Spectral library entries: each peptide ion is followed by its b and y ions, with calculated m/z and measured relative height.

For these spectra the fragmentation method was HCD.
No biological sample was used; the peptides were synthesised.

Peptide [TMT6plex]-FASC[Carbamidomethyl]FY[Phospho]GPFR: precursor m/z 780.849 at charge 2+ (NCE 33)
175.119 999 y1
377.239 969 b1
419.240 180 y3
448.276 679 b2
476.262 300 y4
535.308 400 b3
695.338 360 b4
719.291 120 y5
842.407 450 b5
866.360 200 y6
1026.390 160 y7
1085.437 430 b6
1113.422 460 y8
1142.458 579 b7
1184.459 589 y9
1386.579 310 b9

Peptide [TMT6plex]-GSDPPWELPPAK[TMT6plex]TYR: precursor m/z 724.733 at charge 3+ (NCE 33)
175.119 50 y1
287.192 10 b1
374.224 20 b2
482.793 30 y6(2+)
489.251 999 b3
531.319 460 y7(2+)
586.303 180 b4
587.861 130 y8(2+)
652.382 20 y9(2+)
745.422 30 y10(2+)
793.948 100 y11(2+)
842.475 589 y12(2+)
867.525 20 y5
869.435 60 b6
964.578 100 y6
998.478 120 b7
1061.630 320 y7
1111.562 50 b8
1174.715 40 y8
1303.757 10 y9

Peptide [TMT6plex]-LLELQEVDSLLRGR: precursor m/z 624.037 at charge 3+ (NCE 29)
175.119 30 y1
232.140 20 y2
343.254 60 b1
351.224 999 y6(2+)
456.338 20 b2
458.272 220 y8(2+)
501.326 10 y4
522.793 10 y9(2+)
585.381 190 b3
586.823 20 y10(2+)
643.365 190 y11(2+)
698.465 130 b4
701.442 20 y6
707.886 40 y12(2+)
764.428 150 y13(2+)
816.469 30 y7
819.985 70 b12(2+)
826.524 90 b5
848.496 80 b13(2+)
955.566 160 b6
1169.661 270 b8

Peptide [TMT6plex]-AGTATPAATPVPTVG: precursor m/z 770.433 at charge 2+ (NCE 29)
175.108 50 y2
276.155 50 y3
373.208 999 y4
459.276 10 b3
472.277 20 y5
530.314 50 b4
569.329 110 y6
631.361 270 b5
670.377 20 y7
799.451 70 b7
870.488 180 b8
909.504 20 y10
971.536 470 b9
1068.589 10 b10
1167.657 669 b11

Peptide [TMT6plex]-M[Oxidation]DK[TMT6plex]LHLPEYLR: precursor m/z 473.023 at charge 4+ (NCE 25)
175.119 40 y1
288.203 10 y2
339.184 949 y5(2+)
367.216 809 b5(3+)
395.727 110 y6(2+)
404.911 320 b6(3+)
425.249 50 b3(2+)
437.262 10 b7(3+)
451.266 110 y3
464.256 20 y7(2+)
466.620 20 y9(3+)
480.276 20 b8(3+)
481.791 270 b4(2+)
492.233 20 b2
534.630 10 b9(3+)
550.320 789 b5(2+)
580.309 110 y4
606.862 360 b6(2+)
677.362 999 y5
790.446 50 y6

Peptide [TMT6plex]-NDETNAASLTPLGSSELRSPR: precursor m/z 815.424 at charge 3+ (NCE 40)
175.119 440 y1
272.172 230 y2
314.698 280 y5(2+)
344.213 190 b1
359.204 290 y3
459.240 579 b2
494.762 60 y9(2+)
515.305 40 y4
551.304 30 y10(2+)
588.283 589 b3
599.831 719 y11(2+)
628.389 150 y5
650.354 130 y12(2+)
689.330 420 b4
706.896 40 y13(2+)
750.412 100 y14(2+)
785.931 60 y15(2+)
803.373 999 b5
821.450 80 y16(2+)
844.464 50 y7
874.410 789 b6
878.471 60 y17(2+)
928.995 90 y18(2+)
931.496 70 y8
945.448 589 b7
988.517 230 y9
993.516 160 y19(2+)
1032.479 669 b8
1043.534 130 b18(2+)
1051.030 60 y20(2+)
1101.601 90 y10
1135.577 150 b20(2+)
1145.564 340 b9
1198.654 480 y11
1246.611 100 b10
1299.702 80 y12

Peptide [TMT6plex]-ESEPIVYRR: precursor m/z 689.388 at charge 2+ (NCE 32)
175.119 999 y1
331.220 80 y2
359.213 160 b1
402.248 50 y6(2+)
446.245 50 b2
510.285 60 y8(2+)
575.287 390 b3
602.332 240 b8(2+)
785.424 140 b5
803.489 280 y6
884.493 260 b6
1019.563 150 y8
1047.556 140 b7
1203.657 859 b8

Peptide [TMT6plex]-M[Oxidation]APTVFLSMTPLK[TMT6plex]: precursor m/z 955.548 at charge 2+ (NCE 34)
376.276 460 y1
377.206 190 b1
448.243 190 b2
489.360 30 y2
586.413 999 y3
646.343 30 b4
687.460 250 y4
745.412 60 b5
818.501 70 y5
892.480 50 b6
905.533 150 y6
1005.564 30 b7
1018.617 80 y7
1092.596 20 b8
1165.685 90 y8
1264.754 30 y9
1324.684 60 b10
1462.854 100 y11
1533.891 40 y12

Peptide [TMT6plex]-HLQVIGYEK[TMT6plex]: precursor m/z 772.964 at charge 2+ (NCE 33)
367.229 999 b1
376.276 420 y1
480.313 579 b2
505.318 230 y2
608.372 669 b3
668.382 160 y3
707.440 589 b4
725.403 819 y4
820.524 380 b5
838.487 679 y5
877.546 100 b6
937.556 340 y6
1040.609 100 b7
1065.614 400 y7
1169.652 140 b8
1178.698 450 y8

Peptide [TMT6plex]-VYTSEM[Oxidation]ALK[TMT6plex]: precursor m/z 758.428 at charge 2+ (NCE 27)
329.239 999 b1
376.276 666 y1
492.302 333 b2
1187.618 666 y8

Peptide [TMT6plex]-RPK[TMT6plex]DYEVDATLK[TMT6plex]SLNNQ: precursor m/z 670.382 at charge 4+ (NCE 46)
147.076 410 y1
193.639 50 b1(2+)
261.119 170 y2
280.866 20 b3(3+)
319.208 739 b4(3+)
373.562 30 b5(3+)
375.162 30 y3
386.271 509 b1
416.576 280 b6(3+)
420.795 80 b3(2+)
449.599 50 b7(3+)
478.308 999 b4(2+)
483.324 20 b2
487.942 819 b8(3+)
511.621 100 b9(3+)
545.303 60 b10(3+)
559.840 60 b5(2+)
624.361 340 b6(2+)
673.895 100 b7(2+)
702.084 120 b12(3+)
731.094 30 b13(3+)
731.409 859 b8(2+)
766.927 150 b9(2+)
817.451 90 b10(2+)
862.457 30 y13(2+)
873.993 30 b11(2+)
932.536 20 y6
955.609 50 b4
1247.715 30 b6
1461.810 40 b8

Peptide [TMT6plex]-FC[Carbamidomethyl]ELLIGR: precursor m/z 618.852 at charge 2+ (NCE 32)
175.119 450 y1
232.140 140 y2
345.224 90 y3
377.239 250 b1
458.309 70 y4
537.269 90 b2
571.393 390 y5
666.312 549 b3
700.435 80 y6
779.396 709 b4
860.466 380 y7
892.480 999 b5
1005.564 340 b6
1062.586 280 b7

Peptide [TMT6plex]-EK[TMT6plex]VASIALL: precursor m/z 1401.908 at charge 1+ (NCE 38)
359.213 120 b1
716.471 999 b2
815.539 599 b3
886.576 579 b4
973.608 809 b5
1043.703 70 y8
1086.692 440 b6
1157.729 370 b7
1270.813 100 b8

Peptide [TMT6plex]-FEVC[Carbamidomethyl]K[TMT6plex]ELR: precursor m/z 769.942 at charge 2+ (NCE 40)
175.119 899 y1
288.203 999 y2
377.239 440 b1
417.246 60 y3
467.771 20 y5(2+)
506.281 819 b2
517.305 120 y6(2+)
561.823 90 b5(2+)
581.826 30 y7(2+)
605.350 330 b3
626.344 330 b6(2+)
682.886 190 b7(2+)
765.380 240 b4
774.503 120 y4
934.534 170 y5
1033.603 400 y6
1122.638 130 b5
1162.645 380 y7
1251.681 240 b6